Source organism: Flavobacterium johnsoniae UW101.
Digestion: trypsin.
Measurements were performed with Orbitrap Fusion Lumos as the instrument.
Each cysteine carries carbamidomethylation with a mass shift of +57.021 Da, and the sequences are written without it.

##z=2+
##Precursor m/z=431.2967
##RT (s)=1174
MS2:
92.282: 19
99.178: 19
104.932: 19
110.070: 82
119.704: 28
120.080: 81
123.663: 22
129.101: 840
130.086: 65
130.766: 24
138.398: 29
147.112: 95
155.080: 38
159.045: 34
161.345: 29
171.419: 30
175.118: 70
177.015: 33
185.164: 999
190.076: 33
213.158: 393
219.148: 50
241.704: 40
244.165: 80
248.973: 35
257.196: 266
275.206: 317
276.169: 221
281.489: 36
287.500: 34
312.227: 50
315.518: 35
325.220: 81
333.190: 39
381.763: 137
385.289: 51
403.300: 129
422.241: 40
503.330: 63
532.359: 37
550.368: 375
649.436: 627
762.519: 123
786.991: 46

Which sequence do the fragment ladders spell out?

Since the precursor at m/z 431.2967 has charge 2+, its neutral mass is 860.579 Da.

Starting from water plus a proton (19.018), the y series reads from the C-terminus:
y1 147.112: +128.094 = K
y2 275.206: +128.094 = K
y3 403.300: +128.094 = K
y4 550.368: +147.068 = F
y5 649.436: +99.068 = V
y6 762.519: +113.083 = L/I
Difference between MH+ and the last y ion: 99.07 = V

From the N-terminus, the b series, with one proton (1.007) as its origin:
b2 213.158: +212.151 = possibly L/I + V (order not shown)
b3 312.227: +99.069 = V

Peptide matched to the spectrum: VIVFKKK, computed mass 860.585 Da. The mass differences alone cannot distinguish L from I.

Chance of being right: 99%
Matched peaks: 147.11 y1, 275.21 y2, 403.30 y3, 550.37 y4, 649.44 y5, 325.22 y5++, 762.52 y6, 381.76 y6++, 213.16 b2, 312.23 b3, 129.10 y1-H2O, 130.09 y1-NH3, 257.20 y2-H2O, 385.29 y3-H2O, 532.36 y4-H2O, 185.16 a2, 276.17 int(FK), 503.33 int(VFKK), 120.08 F immonium